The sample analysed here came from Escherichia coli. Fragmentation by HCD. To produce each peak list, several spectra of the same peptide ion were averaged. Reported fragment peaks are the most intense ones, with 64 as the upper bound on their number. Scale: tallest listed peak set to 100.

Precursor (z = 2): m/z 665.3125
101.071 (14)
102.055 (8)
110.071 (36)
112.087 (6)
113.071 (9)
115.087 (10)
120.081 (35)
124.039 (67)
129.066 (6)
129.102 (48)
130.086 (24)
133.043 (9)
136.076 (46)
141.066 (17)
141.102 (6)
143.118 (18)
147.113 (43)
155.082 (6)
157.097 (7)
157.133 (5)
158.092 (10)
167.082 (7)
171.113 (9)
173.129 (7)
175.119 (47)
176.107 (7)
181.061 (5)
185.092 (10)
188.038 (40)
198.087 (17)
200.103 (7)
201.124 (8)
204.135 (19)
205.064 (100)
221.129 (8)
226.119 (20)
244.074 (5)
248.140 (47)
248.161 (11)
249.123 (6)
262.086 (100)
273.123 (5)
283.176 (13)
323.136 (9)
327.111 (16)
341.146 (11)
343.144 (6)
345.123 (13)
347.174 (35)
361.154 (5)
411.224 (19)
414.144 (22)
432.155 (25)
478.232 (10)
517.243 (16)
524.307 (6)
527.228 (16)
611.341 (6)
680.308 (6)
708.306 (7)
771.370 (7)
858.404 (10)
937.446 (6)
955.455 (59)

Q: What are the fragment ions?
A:
147.113  y1 +K
248.161  y2 +T
411.224  y3 +Y
524.307  y4 +I
611.341  y5 +S
771.370  y6 +C(+57.02)
858.404  y7 +S
955.455  y8 +P
478.232  y8(2+)
205.064  b2 +GM(+15.99)
262.086  b3 +G
129.102  y1-18
130.086  y1-17
937.446  y8-18
141.066  b2-64
198.087  b3-64
244.074  b3-18
327.111  PSC(+57.02)-18 internal
343.144  C(+57.02)SI-18 internal
345.123  PSC(+57.02) internal
361.154  C(+57.02)SI internal
432.155  PSC(+57.02)S internal
708.306  PSC(+57.02)SIY internal
133.043  imm C(cam)
136.076  imm Y

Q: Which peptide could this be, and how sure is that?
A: GM(+15.99)GIPSC(+57.02)SIYTK
ID confidence: 0.99
Close rivals: nothing close

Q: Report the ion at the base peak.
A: Identity of m/z 262.086: b3 - the first 3 residues (GMG), charge 1+.

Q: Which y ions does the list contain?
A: y1, y2, y3, y4, y5, y6, y7 and y8.

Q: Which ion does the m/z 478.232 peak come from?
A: The ion y8(2+) accounts for m/z 478.232: the last 8 residues (PSCSIYTK), charge 2+.